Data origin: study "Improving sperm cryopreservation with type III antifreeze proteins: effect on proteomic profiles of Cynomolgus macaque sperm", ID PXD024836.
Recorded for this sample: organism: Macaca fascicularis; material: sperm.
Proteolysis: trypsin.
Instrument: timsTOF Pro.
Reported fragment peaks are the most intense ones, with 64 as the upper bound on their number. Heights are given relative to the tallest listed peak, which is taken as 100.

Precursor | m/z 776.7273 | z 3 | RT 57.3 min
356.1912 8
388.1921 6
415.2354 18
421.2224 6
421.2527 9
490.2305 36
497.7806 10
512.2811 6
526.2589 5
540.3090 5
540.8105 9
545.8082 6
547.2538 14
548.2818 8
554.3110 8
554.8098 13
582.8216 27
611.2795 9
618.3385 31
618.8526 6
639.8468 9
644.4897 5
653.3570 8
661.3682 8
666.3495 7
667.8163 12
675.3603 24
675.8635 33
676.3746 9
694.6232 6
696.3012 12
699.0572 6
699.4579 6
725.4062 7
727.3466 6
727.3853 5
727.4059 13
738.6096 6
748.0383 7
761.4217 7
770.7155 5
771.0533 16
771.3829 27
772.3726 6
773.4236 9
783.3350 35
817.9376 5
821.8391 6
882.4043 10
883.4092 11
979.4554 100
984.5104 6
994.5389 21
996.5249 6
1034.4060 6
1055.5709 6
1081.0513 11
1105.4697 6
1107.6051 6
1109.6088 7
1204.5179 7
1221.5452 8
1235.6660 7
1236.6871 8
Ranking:
#1 APPRPQLSFLGANPVSC[+57.0215]DFVR (0.90)
Calculated mass: 2327.1845 Da
Error: -10.5 ppm
Share of listed intensity explained: 67%
Bonds covered: 9 of 20
Measured neutral mass: 2327.160 Da
Order not shown by the fragments: A1-F9, C17-D18, F19-R21
Assignments: 421.2527: y3; 696.3012: y5; 783.3350: y6; 882.4043: y7; 979.4554: y8; 490.2305: y8++; 547.2538: y9++; 1221.5452: y11; 611.2795: y11++; 667.8163: y12++; 994.5389: b9; 1107.6051: b10; 554.3110: b10++; 582.8216: b11++; 1235.6660: b12; 618.3385: b12++; 675.3603: b13++; 773.4236: b15++; 1204.5179: y11-NH3; 415.2354: b8-H2O++; 545.8082: b10-NH3++; 666.3495: b13-H2O++; 770.7155: precursor-H2O+++; 771.0533: precursor-NH3+++; 356.1912: internal LGAN; 675.8635: b13++ 13C; 771.3829: precursor-NH3+++ 13C; 883.4092: y7 13C